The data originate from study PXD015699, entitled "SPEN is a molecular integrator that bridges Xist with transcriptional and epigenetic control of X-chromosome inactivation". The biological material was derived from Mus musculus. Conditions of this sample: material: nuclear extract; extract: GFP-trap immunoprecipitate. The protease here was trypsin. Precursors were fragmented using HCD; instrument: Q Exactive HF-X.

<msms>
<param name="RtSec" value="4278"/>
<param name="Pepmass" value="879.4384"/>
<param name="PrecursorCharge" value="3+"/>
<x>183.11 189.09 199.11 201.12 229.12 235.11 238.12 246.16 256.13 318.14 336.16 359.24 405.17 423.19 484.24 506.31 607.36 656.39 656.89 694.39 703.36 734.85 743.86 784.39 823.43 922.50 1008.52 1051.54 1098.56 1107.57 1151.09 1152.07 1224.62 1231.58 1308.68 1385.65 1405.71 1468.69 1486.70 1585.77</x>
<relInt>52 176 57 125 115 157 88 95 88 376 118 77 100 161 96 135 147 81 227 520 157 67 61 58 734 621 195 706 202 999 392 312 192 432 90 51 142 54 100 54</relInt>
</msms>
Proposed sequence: STFSPTPRPEMPGTVEVESTFLAR
Confidence: very high, 99%
Modifications: none
Elemental formula: C116H182N30O38S
Calculated monoisotopic mass: 2635.2952 Da
Precursor error: -0.7 ppm
Backbone bonds with an ion: 16 of 23
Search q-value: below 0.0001
Protein's organism: Mus musculus
Neutral mass: 2635.293 Da
Order taken from the database: S1-T2, P5-T6, P7-M11, A23-R24
Assigned peaks: y20²⁺ 1107.57, y7 823.43, y9 1051.54, y8 922.50, y6 694.39, b11 1231.58, y21²⁺ 1151.09, b3-H2O 318.14, y20-H2O²⁺ 1098.56, y18²⁺ 1008.52, y22²⁺ 1224.62, b2 189.09, b4 423.19, int(FS) 235.11, y13²⁺ 703.36, y5 607.36, y4 506.31, int(TV) 201.12, b3 336.16, int(VE) 229.12, b4-H2O 405.17, b14 1486.70, int(PGTVE) 484.24, y2 246.16, y12 1308.68, int(PGT) 256.13, int(PGT-H2O) 238.12, y3 359.24, b14-H2O²⁺ 734.85, b14²⁺ 743.86, b15-H2O²⁺ 784.39, int(PT) 199.11, b15 1585.77, b14-H2O 1468.69, int(TV-H2O) 183.11, b13 1385.65